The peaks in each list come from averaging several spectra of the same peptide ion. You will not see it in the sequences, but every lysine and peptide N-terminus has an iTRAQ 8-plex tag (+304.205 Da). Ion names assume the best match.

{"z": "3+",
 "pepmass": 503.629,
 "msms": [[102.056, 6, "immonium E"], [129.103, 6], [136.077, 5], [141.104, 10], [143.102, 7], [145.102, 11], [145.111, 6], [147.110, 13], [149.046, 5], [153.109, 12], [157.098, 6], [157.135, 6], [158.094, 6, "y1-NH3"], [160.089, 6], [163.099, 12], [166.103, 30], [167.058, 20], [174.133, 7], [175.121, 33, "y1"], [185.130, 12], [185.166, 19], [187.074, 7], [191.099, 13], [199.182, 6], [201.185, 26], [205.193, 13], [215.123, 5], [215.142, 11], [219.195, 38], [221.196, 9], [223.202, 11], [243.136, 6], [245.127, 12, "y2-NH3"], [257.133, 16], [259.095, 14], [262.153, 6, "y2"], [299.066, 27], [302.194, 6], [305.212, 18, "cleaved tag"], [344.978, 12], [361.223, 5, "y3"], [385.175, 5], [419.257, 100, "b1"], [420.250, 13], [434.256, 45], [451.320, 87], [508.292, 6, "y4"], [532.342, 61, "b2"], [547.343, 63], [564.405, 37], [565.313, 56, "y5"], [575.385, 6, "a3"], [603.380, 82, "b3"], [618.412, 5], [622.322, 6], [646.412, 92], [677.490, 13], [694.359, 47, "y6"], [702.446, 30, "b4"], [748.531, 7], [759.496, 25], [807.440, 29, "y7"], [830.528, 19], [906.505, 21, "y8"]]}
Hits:
- NLAVIEGFVSR 99%
Modifications: only the fixed ones | Formula: C61[13C]7H113N18[15N]O19 | Calculated monoisotopic mass: 1507.8665 Da | Explained intensity: 39% | Cleavages seen: 10 of 10 | Order not fixed by the main ion series: none

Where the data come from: Taxonomy: Escherichia coli. MS/MS fragmentation: HCD.